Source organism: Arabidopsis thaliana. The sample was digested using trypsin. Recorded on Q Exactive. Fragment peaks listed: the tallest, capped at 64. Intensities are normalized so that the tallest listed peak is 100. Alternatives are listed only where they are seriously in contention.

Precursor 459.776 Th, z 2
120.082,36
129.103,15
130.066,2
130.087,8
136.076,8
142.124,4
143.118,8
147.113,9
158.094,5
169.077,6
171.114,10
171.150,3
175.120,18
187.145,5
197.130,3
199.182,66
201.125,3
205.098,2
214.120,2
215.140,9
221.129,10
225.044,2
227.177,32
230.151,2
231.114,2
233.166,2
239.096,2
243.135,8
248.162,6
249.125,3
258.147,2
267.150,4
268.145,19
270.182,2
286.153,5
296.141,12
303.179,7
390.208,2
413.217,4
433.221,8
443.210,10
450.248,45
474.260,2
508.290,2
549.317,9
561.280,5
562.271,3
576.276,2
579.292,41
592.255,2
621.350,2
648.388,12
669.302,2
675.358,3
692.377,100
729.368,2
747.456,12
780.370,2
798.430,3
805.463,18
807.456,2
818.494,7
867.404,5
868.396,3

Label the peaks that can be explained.
175.120 y(1); 303.179 y(3); 450.248 y(4); 579.292 y(5); 692.377 y(6); 805.463 y(7); 227.177 b(2); 158.094 y(1)-NH3; 286.153 y(3)-NH3; 433.221 y(4)-NH3; 561.280 y(5)-H2O; 562.271 y(5)-NH3; 199.182 a(2); 205.098 internal FG; 215.140 internal LE-CO; 243.135 internal LE; 390.208 internal LEF; 120.082 imm(F)

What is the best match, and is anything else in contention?
LLLEFGAR, high, 99%

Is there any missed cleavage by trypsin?
The peptide contains none.

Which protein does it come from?
Nicotinate phosphoribosyltransferase 1 (NAPRT1, Q8RWM2), residues 175 to 182 (not unique: other genes encoding it, 1).

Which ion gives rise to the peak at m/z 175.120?
The peak at m/z 175.120 belongs to y(1), i.e. the last residue (R), charge 1+.